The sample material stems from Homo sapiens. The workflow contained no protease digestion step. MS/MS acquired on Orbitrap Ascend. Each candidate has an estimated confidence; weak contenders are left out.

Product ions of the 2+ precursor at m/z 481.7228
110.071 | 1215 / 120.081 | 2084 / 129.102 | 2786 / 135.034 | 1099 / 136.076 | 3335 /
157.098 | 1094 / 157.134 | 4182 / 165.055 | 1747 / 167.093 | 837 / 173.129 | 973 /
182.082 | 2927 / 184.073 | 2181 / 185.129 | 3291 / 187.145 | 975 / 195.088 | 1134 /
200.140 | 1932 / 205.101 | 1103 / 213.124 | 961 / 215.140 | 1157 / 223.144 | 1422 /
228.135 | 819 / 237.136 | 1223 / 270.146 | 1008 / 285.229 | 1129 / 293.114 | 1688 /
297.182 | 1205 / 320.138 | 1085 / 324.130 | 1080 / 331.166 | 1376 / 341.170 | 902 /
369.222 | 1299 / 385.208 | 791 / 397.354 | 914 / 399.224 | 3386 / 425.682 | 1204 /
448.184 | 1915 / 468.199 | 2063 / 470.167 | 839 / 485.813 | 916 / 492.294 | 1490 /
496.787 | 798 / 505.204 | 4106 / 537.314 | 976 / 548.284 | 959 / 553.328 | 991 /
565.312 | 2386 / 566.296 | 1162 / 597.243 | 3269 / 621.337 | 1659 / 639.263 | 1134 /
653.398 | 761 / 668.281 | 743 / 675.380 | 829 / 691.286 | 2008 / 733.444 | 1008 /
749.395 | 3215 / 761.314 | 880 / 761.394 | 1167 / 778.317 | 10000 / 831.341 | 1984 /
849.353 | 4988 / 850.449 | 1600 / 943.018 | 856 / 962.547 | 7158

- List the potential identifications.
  {"LASWGHEY": "99%"}

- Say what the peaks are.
  110.071,imm. H
136.076,imm. Y
157.134,a2
182.082,y1
185.129,b2
293.114,y2-H2O
324.130,int(GHE)
448.184,y3
468.199,int(SWGH)
505.204,y4
691.286,y5
778.317,y6
831.341,y7-H2O
849.353,y7

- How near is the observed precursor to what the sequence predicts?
  The calculated m/z equals 481.7220; accordingly, the error equals +1.7 ppm.

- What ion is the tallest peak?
  You are looking at y6 at m/z 778.317, which corresponds to the last 6 residues (SWGHEY), charge 1+.